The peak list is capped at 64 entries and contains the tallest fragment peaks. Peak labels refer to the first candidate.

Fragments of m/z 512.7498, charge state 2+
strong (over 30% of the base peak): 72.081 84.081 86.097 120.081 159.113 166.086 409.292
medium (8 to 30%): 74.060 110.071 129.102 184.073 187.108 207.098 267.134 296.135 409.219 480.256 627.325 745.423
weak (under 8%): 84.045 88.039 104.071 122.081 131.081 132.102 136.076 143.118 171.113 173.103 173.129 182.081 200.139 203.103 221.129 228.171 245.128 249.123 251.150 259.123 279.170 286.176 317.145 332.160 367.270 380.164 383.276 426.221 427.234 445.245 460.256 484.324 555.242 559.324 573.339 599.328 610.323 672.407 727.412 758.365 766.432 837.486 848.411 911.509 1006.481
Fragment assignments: y1 +F (166.086), y2 +T (267.134), b3 +SAH (296.135), b4 +L (409.219), b5 +A (480.256), b6 +F (627.325), b7 +M (758.365), y2-H2O (249.123), y3-H2O (380.164), y7-H2O (848.411), a2 (131.081), a6 (599.328), HL internal (251.150), Imm-T (74.060), Imm-L/I (86.097), Imm-H (110.071), Imm-F (120.081)
Possible sequences:
1. SAHLAFMTF (99%)
Elemental formula: C48H69N11O12S; Precursor error: +0.3 ppm; Explained intensity: 53%; Cleavages seen: 6 of 8; Protein match: Voltage-gated purine nucleotide uniporter SLC17A9 (SLC17A9, Q9BYT1); Position in protein: 115-123; Observed mass: 1023.485 Da; Stretches of unproven order: S1-H3

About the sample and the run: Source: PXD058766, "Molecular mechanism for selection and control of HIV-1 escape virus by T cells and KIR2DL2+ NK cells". Organisms in this study: Homo sapiens and Human immunodeficiency virus 1. Sample details: strain: CD4.221-C*12:02; material: B lymphoblastoid cells; treatment: HIV-1 NL4-3 PolV472A infection; genotype: virus Pol V472A mutant; time: 3 days post infection; extract: HLA class I peptides (W6/32 immunoprecipitation); fraction: even fraction pool. Proteolytic digestion was not part of the sample preparation. Note that the instrument was Q Exactive HF.